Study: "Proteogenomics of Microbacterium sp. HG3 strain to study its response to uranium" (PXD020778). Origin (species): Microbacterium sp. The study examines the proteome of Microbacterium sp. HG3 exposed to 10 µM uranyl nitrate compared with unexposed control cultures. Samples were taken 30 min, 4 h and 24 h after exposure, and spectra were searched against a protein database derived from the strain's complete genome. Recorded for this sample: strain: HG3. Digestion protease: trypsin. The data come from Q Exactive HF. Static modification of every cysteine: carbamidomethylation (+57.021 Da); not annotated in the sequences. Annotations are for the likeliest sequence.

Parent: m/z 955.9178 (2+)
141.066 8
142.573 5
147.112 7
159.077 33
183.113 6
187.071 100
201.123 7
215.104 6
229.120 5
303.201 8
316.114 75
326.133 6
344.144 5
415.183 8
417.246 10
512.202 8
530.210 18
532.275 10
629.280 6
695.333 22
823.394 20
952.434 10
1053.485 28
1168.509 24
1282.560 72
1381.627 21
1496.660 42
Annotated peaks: 147.112 (y1); 303.201 (y3); 417.246 (y4); 532.275 (y5); 695.333 (y6); 823.394 (y7); 952.434 (y8); 1053.485 (y9); 1168.509 (y10); 1282.560 (y11); 1381.627 (y12); 1496.660 (y13); 187.071 (b2); 316.114 (b3); 415.183 (b4); 530.210 (b5); 629.280 (b6); 512.202 (b5-18); 159.077 (a2); 201.123 (int. EV-28); 215.104 (int. VD); 229.120 (int. EV); 326.133 (int. EVD-18); 344.144 (int. EVD)
Best candidate: GEEVDVNDTEQYDNGVK (prob. 0.99)
PTMs: none; Molecular formula: C78H119N21O35; Mass error: +1.7 ppm; Share of listed intensity explained: 97%; Cleavages seen: 14 of 16; Observed mass: 1909.821 Da